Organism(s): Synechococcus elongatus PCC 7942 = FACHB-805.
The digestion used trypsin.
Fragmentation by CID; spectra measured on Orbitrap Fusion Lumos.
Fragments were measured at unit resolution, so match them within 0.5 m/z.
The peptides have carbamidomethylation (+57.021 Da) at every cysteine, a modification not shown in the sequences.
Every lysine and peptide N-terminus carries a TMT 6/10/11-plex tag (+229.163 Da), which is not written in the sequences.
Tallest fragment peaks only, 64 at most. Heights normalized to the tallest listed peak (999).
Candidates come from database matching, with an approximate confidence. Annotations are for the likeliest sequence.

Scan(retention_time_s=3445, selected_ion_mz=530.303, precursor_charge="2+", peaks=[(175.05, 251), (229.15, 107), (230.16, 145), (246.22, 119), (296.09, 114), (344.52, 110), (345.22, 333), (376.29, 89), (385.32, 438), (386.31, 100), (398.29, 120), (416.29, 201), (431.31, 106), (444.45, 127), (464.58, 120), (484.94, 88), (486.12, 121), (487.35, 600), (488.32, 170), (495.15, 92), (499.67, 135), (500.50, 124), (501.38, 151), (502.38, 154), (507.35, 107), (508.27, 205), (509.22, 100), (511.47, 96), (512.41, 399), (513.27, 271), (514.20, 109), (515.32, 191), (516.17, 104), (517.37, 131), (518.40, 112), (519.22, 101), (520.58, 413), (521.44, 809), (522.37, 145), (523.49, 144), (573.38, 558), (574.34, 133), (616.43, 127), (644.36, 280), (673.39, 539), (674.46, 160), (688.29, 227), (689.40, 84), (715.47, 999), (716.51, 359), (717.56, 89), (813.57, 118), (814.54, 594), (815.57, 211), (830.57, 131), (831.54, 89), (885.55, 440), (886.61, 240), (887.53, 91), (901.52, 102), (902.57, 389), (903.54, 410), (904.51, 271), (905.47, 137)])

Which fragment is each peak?
175.05 -> y1 | 246.22 -> y2 | 487.35 -> y5 | 616.43 -> y6 | 715.47 -> y7 | 444.45 -> b2 | 573.38 -> b3 | 644.36 -> b4 | 814.54 -> b6 | 885.55 -> b7 | 229.15 -> y2-17 | 345.22 -> y3 or b1 | 416.29 -> y4 or a2 | 521.44 -> precursor-18^2 | 488.32 -> y5+i | 574.34 -> b3+i | 716.51 -> y7+i | 815.57 -> b6+i | 886.61 -> b7+i

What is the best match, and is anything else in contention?
DVEAAVAR
Conf.: 0.99

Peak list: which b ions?
b2, b3, b4, b6 and b7.

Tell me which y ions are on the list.
y1, y2, y5, y6 and y7.